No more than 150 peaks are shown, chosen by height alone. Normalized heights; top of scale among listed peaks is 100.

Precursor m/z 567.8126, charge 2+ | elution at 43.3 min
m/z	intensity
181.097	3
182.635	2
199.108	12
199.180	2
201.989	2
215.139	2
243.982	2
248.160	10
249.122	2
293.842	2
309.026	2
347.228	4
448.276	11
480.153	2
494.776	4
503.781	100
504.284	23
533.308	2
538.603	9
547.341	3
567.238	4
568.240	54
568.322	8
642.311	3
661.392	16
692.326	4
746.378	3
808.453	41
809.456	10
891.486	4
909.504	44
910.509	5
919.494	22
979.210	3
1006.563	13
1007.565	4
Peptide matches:
* GAPTFNVTVTK (0.99)
Modifications: none
Calculated monoisotopic mass: 1133.6081 Da
Error: +2.3 ppm
Intensity explained: 71%
Bonds covered: 8 of 10
Protein match: Profilin-1 (PFN1, P07737)
Location: 95-105
Species: Homo sapiens
Marked peaks: 503.781 -> y9++ | 909.504 -> y8 | 808.453 -> y7 | 504.284 -> y9++ isotope | 661.392 -> y6 | 1006.563 -> y9 | 199.108 -> internal-PT | 448.276 -> y4 | 809.456 -> y7 isotope | 248.160 -> y2 | 910.509 -> y8 isotope | 891.486 -> y8-H2O | 347.228 -> y3 | 494.776 -> y9-H2O++ | 1007.565 -> y9 isotope | 547.341 -> y5 | 181.097 -> internal-PT-H2O | 249.122 -> internal-TF

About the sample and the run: Sample: Homo sapiens. Conditions of this sample: material: exosomes (extracellular vesicles) from AML blasts; clinical group: acute myeloid leukemia; method: LC-MS/MS, Q Exactive. Fragmentation was done with HCD.